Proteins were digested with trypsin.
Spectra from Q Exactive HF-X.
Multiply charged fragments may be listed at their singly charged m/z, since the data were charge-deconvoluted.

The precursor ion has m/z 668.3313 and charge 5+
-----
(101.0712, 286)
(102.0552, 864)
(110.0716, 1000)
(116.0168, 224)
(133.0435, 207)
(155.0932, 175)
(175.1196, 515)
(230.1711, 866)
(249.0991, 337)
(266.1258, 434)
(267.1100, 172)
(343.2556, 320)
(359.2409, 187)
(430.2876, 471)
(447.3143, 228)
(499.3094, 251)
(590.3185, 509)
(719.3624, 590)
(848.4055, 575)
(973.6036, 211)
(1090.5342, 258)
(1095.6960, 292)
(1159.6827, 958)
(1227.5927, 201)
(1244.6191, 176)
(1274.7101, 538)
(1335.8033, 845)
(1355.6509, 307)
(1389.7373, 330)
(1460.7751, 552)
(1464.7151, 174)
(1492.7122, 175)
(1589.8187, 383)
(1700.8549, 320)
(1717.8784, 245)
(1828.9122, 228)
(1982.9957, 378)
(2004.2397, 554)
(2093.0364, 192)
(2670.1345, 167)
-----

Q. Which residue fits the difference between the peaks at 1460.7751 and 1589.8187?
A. The gap comes to 129.0436. The residue that fits is glutamate (E), residue mass 129.0426.

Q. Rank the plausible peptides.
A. (tmt)-LSC(cam)EELEHQHQQEADDWK(tmt)QELAR (very strong, 99%)

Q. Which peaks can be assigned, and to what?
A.
110.0716	immonium H
1159.6827	y7
230.1711	tag ion
102.0552	immonium E
719.3624	b4
848.4055	b5
1460.7751	y10
1274.7101	y8
175.1196	y1
590.3185	b3
430.2876	b2
266.1258	int. HQ
1589.8187	y11
1982.9957	y14
249.0991	int. EH-H2O
1389.7373	y9
343.2556	b1
1700.8549	y12-NH3
1355.6509	b9
101.0712	immonium Q
1090.5342	b7
1717.8784	y12
1828.9122	y13-NH3
973.6036	y6
133.0435	immonium C(cam)
1227.5927	b8
2093.0364	y15-H2O
359.2409	y3
1492.7122	b10
1464.7151	a10
267.1100	int. EH

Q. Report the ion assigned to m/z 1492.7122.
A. Ion: b10. m/z: 1492.7122. Corresponds to the first 10 residues (LSCEELEHQH), charge 1+.

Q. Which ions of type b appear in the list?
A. b1, b2, b3, b4, b5, b7, b8, b9 and b10.

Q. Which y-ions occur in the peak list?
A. y1, y3, y6, y7, y8, y9, y10, y11, y12 and y14.